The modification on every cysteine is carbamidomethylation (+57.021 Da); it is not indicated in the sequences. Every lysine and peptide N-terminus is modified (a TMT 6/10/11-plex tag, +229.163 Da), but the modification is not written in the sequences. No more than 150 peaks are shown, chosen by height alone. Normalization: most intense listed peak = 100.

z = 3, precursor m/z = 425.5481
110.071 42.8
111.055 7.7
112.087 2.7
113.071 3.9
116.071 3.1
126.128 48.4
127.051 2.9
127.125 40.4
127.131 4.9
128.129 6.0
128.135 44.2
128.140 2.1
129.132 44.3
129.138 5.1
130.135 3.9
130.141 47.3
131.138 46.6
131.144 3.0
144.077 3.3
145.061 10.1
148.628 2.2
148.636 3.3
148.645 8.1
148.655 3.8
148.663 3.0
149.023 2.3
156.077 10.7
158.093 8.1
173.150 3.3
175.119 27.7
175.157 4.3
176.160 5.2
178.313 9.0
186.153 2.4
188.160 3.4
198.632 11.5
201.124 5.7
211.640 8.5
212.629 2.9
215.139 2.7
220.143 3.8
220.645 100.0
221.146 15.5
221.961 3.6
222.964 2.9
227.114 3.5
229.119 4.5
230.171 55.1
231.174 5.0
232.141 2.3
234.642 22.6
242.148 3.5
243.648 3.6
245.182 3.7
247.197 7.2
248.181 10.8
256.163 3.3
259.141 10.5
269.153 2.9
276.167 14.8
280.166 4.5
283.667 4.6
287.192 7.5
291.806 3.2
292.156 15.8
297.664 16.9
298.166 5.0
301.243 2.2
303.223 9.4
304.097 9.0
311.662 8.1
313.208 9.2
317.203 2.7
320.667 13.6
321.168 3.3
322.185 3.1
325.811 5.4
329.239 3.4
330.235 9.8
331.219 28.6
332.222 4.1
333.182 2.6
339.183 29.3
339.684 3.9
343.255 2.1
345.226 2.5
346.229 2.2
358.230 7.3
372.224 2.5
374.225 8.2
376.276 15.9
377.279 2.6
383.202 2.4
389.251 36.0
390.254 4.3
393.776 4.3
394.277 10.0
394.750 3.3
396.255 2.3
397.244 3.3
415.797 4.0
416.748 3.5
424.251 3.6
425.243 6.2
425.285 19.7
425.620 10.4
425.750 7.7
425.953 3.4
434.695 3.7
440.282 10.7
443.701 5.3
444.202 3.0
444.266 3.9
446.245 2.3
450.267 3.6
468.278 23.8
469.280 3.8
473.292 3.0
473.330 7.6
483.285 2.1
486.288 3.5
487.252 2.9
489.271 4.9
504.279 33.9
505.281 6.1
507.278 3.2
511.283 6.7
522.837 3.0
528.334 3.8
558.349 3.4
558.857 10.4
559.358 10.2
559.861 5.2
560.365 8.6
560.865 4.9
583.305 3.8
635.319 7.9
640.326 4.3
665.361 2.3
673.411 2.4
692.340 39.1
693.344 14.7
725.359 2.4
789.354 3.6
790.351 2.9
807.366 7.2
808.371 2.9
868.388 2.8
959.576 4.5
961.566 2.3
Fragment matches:
  175.119 y1
  276.167 y2
  389.251 y3
  504.279 y4
  635.319 y5
  692.340 y6
  807.366 y7
  331.219 b1
  468.278 b2
  234.642 b2^2
  583.305 b3
  292.156 b3^2
  640.326 b4
  320.667 b4^2
  443.701 b6^2
  158.093 y1-NH3
  259.141 y2-NH3
  372.224 y3-NH3
  487.252 y4-NH3
  789.354 y7-H2O
  450.267 b2-H2O
  311.662 b4-H2O^2
  868.388 b6-H2O
  434.695 b6-H2O^2
  303.223 a1
  440.282 a2
  201.124 internal-DL-CO
  215.139 internal-LT
  229.119 internal-DL
  304.097 internal-DGM
  110.071 imm(H)
  112.087 imm(R-NH3)
  230.171 tag ion
  126.128 reporter ion
  127.125 reporter ion
  127.131 reporter ion
  128.129 reporter ion
  128.135 reporter ion
  128.140 reporter ion
  129.132 reporter ion
  129.138 reporter ion
  130.135 reporter ion
  130.141 reporter ion
  131.138 reporter ion
  131.144 reporter ion
  231.174 tag ion M+1
  321.168 b4^2 M+1
  332.222 b1 M+1
  390.254 y3 M+1
  444.202 b6^2 M+1
  469.280 b2 M+1
  505.281 y4 M+1
  693.344 y6 M+1
  790.351 y7-H2O M+1
  808.371 y7 M+1
Plausible peptides:
- THDGMDLTR, 90%
Mods: only the fixed ones; Matched intensity: 57%; Cleavages seen: 8 of 8; Species: Arabidopsis thaliana; Precursor neutral mass: 1273.622 Da; Order not fixed by the main ion series: none

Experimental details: Material from Arabidopsis thaliana was analysed. Experimental condition: strain: Col-4; material: seedlings; genotype: wild type; medium: half-strength Murashige and Skoog, 1% sucrose, agar; fraction: 5. Proteins were digested with trypsin. MS2 spectra: HCD, acquired on Orbitrap Fusion Lumos.